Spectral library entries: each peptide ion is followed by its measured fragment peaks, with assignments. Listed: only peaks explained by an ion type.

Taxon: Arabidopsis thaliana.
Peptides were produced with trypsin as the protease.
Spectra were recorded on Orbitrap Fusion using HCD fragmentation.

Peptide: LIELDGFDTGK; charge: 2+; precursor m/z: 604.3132
{86.096, 0.510} (L/I immonium)
{102.055, 0.025} (E immonium)
{120.080, 0.094} (F immonium)
{129.102, 0.029} (y1-H2O)
{199.180, 1.000} (a2)
{204.134, 0.073} (y2)
{215.139, 0.072} (int IE-CO)
{225.123, 0.034} (int IE-H2O)
{227.175, 0.308} (b2)
{243.134, 0.084} (int IE)
{305.182, 0.193} (y3)
{320.124, 0.040} (int DGF)
{356.218, 0.077} (b3)
{420.209, 0.076} (y4)
{624.303, 0.191} (y6)
{739.327, 0.179} (y7)
{852.412, 0.141} (y8)
{981.457, 0.141} (y9)
ID confidence: confident

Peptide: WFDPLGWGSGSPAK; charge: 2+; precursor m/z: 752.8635
{120.081, 0.076} (F immonium)
{129.102, 0.030} (y1-H2O)
{147.113, 0.056} (y1)
{159.091, 0.480} (W immonium)
{183.149, 0.097} (int PL-CO)
{185.092, 0.031} (int SP)
{211.144, 0.066} (int PL)
{213.087, 0.044} (int DP)
{268.165, 0.048} (int PLG)
{297.192, 0.034} (y3-H2O)
{306.160, 0.398} (a2)
{315.203, 0.273} (y3)
{326.171, 0.032} (int DPL)
{334.155, 0.090} (b2)
{383.192, 0.051} (int DPLG)
{402.233, 0.049} (y4)
{449.182, 0.104} (b3)
{454.246, 0.029} (int PLGW)
{459.256, 0.069} (y5)
{528.777, 0.158} (y11++)
{546.289, 0.096} (y6)
{603.309, 0.425} (y7)
{716.339, 0.041} (b6)
{789.387, 0.188} (y8)
{828.402, 0.029} (y9-H2O)
{846.409, 0.524} (y9)
{959.490, 0.147} (y10)
{1038.534, 0.073} (y11-H2O)
{1056.543, 1.000} (y11)
{1153.561, 0.042} (y12-H2O)
{1171.569, 0.405} (y12)
{1318.631, 0.116} (y13)
ID confidence: confident